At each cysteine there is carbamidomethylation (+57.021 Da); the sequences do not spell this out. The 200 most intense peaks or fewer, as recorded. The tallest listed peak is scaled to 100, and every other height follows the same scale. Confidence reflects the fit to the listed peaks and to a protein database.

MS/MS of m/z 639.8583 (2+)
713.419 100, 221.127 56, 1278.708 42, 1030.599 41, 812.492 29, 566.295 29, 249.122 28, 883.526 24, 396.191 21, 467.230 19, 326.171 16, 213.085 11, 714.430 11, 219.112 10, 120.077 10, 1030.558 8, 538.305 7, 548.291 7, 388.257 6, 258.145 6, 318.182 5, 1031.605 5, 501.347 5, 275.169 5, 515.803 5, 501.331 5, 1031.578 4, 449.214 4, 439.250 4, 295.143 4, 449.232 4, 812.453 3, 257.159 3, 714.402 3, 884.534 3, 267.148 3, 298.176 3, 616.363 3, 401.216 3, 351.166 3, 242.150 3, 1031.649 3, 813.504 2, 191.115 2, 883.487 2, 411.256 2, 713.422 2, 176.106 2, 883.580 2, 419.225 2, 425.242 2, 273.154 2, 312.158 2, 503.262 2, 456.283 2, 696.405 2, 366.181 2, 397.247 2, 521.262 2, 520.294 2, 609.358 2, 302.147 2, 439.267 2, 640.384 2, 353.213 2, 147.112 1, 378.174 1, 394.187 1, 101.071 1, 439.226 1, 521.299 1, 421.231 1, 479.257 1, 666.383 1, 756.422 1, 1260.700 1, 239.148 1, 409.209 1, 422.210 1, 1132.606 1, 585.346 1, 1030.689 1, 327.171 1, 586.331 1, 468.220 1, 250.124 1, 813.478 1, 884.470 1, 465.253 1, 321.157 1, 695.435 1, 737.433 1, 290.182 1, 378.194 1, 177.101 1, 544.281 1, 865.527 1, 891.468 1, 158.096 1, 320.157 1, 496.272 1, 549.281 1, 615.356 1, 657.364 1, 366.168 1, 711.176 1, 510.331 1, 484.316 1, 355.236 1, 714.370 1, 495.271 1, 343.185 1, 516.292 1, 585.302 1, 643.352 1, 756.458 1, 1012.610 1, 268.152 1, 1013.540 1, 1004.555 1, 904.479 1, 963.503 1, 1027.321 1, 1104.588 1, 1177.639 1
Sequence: TFFAVPDILQK - secure
Modified residues: none
Formula: C62H95N13O16
Theoretical neutral mass: 1277.7020 Da
Matched intensity: 78%
Backbone bonds with an ion: 9 of 10
Observed mass: 1277.702 Da
Fragment annotation: 101.071 imm. Q; 147.112 y1; 213.085 internal PD; 219.112 internal FA; 221.127 a2; 242.150 internal LQ; 249.122 b2; 250.124 b2 isotope; 257.159 y2-H2O; 258.145 y2-NH3; 267.148 internal FF-CO; 268.152 internal FF-CO isotope; 275.169 y2; 295.143 internal FF; 312.158 internal VPD; 318.182 internal FAV; 326.171 internal PDI; 327.171 internal PDI isotope; 355.236 internal ILQ; 366.181 internal FFA; 378.174 b3-H2O; 388.257 y3; 396.191 b3; 425.242 internal VPDI; 449.214 b4-H2O; 465.253 internal FFAV; 467.230 b4; 484.316 y4-NH3; 501.347 y4; 515.803 y9(2+); 538.305 a5; 548.291 b5-H2O; 566.295 b5; 616.363 y5; 696.405 y6-NH3; 713.419 y6; 812.492 y7; 865.527 y8-H2O; 883.526 y8; 884.534 y8 isotope; 891.468 b8; 1004.555 b9; 1030.599 y9; 1031.605 y9 isotope; 1132.606 b10; 1278.708 p

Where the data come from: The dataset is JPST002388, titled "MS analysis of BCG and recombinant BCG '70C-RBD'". Digestion: trypsin. Instrument used: TripleTOF 5600.